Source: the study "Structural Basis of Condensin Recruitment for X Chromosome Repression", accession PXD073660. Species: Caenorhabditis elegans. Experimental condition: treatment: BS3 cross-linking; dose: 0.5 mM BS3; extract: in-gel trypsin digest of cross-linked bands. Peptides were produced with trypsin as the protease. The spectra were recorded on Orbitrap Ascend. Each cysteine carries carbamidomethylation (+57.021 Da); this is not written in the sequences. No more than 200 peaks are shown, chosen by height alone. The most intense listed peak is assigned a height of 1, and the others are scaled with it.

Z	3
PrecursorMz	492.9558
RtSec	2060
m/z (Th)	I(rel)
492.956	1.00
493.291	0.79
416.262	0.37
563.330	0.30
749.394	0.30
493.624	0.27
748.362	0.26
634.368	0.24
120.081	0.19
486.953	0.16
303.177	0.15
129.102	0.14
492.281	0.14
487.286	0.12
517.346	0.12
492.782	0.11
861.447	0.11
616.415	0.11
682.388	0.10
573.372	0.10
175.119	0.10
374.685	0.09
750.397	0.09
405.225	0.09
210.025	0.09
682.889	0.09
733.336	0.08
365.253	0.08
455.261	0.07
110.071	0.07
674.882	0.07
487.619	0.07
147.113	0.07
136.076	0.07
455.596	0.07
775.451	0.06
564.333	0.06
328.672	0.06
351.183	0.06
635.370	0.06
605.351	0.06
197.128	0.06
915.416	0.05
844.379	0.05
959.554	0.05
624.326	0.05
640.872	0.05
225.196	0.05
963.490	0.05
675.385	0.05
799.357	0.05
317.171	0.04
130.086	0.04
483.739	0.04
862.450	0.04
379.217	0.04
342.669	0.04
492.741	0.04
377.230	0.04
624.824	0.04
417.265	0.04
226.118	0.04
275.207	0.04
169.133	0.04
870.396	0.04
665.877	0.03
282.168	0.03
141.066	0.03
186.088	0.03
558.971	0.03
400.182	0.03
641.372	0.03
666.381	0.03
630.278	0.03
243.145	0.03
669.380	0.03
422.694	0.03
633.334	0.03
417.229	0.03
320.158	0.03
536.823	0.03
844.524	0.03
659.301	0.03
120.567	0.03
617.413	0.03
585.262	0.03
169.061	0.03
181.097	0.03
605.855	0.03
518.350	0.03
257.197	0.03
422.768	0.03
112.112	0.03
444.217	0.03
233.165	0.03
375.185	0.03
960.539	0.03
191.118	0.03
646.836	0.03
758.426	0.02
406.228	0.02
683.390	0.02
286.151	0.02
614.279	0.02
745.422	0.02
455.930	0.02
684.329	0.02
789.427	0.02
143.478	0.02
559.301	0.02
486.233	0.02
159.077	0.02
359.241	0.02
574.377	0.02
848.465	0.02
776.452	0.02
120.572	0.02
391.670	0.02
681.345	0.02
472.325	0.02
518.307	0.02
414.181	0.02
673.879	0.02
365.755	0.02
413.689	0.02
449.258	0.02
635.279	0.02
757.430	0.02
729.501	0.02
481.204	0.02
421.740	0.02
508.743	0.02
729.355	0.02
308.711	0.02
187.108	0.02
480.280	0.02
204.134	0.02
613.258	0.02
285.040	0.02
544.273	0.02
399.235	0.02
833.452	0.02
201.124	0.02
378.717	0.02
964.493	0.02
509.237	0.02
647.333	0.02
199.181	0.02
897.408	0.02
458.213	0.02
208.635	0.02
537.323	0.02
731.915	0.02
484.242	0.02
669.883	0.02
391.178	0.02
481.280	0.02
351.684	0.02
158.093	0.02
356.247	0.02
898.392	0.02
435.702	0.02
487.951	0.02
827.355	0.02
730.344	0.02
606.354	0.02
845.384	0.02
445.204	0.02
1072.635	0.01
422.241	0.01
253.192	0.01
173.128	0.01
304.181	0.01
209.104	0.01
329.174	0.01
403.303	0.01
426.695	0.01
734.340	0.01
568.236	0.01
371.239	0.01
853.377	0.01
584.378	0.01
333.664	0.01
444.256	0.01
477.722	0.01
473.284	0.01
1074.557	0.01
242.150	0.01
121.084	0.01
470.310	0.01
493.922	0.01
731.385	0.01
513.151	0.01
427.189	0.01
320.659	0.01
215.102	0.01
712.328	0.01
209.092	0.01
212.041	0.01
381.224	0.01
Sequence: [Delta:H(2)C(2)]-IGAHIDDIVNKKK, more likely than not
Precursor neutral mass: 1475.846 Da
Fragment annotation: parent+++ at 492.96, parent+++ isotope at 493.29, parent+++ 2nd isotope at 493.62, b7 at 748.36, parent-H2O+++ at 486.95, y1-H2O at 129.10, parent-H2O+++ isotope at 487.29, y4 at 517.35, b8 at 861.45, y5 at 616.42, b7++ at 374.69, b4 at 405.23, y6++ at 365.25, imm H at 110.07, parent-H2O+++ 2nd isotope at 487.62, y1 at 147.11, y10++ at 605.35, b2 at 197.13, y8 at 959.55, y11++ at 640.87, b6++ at 317.17, y1-NH3 at 130.09, b8 isotope at 862.45, a4 at 377.23, y2 at 275.21, a2 at 169.13, b12++ at 665.88, y11++ isotope at 641.37, b12++ isotope at 666.38, y12++ at 669.38, b6 at 633.33, y9++ at 536.82, y7 at 844.52, y5 isotope at 617.41, y10++ isotope at 605.86, y4 isotope at 518.35, y2-H2O at 257.20, y7++ at 422.77, a1 at 112.11, b7++ isotope at 375.19, b4 isotope at 406.23, b5 at 518.31, y6++ isotope at 365.76, y6 at 729.50, HIDD internal at 481.20, y5++ at 308.71, y8++ at 480.28, a8 at 833.45, y9++ isotope at 537.32, y12++ isotope at 669.88, parent-H2O+++ 3rd isotope at 487.95, y10++ 2nd isotope at 606.35, y9 at 1072.64, y3 at 403.30, NKK internal at 371.24, b10 at 1074.56, VNKK internal at 470.31